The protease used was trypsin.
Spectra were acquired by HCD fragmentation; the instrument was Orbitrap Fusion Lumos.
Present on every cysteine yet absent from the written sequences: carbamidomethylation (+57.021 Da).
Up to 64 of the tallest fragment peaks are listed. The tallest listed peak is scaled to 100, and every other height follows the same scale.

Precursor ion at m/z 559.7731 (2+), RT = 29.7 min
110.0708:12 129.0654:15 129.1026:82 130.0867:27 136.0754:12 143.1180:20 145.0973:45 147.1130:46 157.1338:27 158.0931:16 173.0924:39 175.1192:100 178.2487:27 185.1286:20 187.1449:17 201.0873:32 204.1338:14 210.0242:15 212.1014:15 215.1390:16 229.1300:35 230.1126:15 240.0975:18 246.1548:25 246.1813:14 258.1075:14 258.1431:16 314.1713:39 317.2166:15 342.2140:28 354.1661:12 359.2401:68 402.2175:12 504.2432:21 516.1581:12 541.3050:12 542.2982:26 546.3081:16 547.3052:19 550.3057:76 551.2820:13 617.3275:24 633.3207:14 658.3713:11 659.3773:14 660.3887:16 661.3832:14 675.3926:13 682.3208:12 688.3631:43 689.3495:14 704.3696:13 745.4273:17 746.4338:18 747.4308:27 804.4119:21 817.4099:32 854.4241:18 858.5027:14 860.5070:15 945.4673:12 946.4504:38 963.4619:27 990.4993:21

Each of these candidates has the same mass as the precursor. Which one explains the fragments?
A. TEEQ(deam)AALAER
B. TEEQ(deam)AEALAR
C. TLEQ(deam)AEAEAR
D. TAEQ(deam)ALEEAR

The answer is D.

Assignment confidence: 99%
What each peak is: a2 145.0973; y1-NH3 158.0931; b2 173.0924; y1 175.1192; y2-NH3 229.1300; y2 246.1548; internal Q(deam)AL 314.1713; y4 504.2432; y5 617.3275; y6 688.3631; y7 817.4099; y8 946.4504